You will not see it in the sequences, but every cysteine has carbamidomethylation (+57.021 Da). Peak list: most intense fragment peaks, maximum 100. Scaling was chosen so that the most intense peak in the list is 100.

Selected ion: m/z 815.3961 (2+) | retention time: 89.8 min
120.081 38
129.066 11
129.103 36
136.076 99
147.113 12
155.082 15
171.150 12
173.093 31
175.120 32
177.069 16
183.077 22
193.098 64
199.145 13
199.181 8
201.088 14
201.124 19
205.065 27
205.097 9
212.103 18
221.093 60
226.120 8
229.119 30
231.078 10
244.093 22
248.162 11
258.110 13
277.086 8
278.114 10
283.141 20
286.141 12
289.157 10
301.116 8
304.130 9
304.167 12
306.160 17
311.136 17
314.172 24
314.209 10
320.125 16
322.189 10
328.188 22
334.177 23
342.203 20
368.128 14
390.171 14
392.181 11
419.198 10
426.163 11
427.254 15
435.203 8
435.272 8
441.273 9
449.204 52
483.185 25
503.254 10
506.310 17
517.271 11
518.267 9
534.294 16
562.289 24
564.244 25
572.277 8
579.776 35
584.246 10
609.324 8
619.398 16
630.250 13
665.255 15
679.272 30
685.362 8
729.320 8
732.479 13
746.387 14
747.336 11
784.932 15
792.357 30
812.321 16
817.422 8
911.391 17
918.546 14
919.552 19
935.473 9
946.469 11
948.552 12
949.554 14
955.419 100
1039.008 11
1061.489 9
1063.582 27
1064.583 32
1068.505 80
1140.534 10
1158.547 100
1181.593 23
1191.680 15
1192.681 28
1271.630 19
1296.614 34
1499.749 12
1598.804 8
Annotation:
y1 +R	175.120
y2 +M	306.160
y3 +E	435.203
y4 +E	564.244
y5 +D	679.272
y6 +L	792.357
y7 +Y	955.419
y8 +I	1068.505
y9 +I	1181.593
y10 +D	1296.614
b2 +GY	221.093
b3 +L	334.177
b4 +D	449.204
b5 +I	562.289
a2	193.098
a5	534.294
int. LDI	342.203
int. YLD	392.181
immonium Y	136.076
Assignment: GYLDIIYLDEEMR
Confidence in the match: very strong
Other possibilities: nothing close
Molecular formula: C73H112N16O24S; Monoisotopic mass: 1628.7756 Da; Precursor mass error: +1.2 ppm; Explained intensity: 37%; Backbone bonds with an ion: 11 of 12; Source protein: Plastid lipid-associated protein/fibrillin conserved domain-containing protein (Esi_0033_0059, D7FXJ9); Location: 276-288; Taxon: Ectocarpus siliculosus; Observed mass: 1628.778 Da
Apparently also in the isolation window: EAGADGFVVVDLLPDEAHDFVTK/3 at m/z 815.40, with y1 147.113, b2 201.088, y2 248.162, b3 258.110, y5 609.324, y6 746.387, b8 747.336, y7 817.422, y8 946.469, y9 1061.489, y10 1158.547, y11 1271.630, y13 1499.749, y14 1598.804

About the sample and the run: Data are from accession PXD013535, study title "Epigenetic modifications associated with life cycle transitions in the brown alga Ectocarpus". Source organism: Ectocarpus siliculosus. Recorded for this sample: strain: Ec32; material: histones from isolated nuclei; extract: acid-extracted histones, SDS-PAGE gel band, protease digest. Digestion protease: trypsin. Instrument = Q Exactive HF-X; fragmentation = HCD.